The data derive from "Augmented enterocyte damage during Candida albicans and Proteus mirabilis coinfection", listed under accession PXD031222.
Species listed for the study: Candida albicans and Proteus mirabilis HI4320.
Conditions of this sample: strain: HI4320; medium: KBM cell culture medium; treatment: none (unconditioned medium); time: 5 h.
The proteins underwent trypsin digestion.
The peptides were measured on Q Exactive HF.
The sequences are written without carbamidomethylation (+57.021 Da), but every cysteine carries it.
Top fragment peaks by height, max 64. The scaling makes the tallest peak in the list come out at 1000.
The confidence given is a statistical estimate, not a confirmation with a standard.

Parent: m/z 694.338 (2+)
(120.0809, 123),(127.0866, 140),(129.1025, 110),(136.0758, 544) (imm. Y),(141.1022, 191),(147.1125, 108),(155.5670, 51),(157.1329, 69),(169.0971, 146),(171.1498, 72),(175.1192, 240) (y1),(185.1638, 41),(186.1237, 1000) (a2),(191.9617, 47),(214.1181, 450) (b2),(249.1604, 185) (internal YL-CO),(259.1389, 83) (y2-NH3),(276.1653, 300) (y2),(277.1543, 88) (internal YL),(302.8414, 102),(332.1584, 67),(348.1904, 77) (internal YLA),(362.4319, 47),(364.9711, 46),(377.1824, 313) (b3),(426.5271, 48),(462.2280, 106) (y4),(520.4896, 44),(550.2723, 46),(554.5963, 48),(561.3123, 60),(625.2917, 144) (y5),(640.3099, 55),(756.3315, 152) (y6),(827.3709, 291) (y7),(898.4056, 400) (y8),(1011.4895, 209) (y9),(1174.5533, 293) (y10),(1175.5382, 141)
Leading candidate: NVYLAAMYGETR
Reliability: 0.99
Modifications: none
Formula: C61H94N16O19S
Backbone bonds with an ion: 9 of 11
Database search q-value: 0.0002
Precursor neutral mass: 1386.661 Da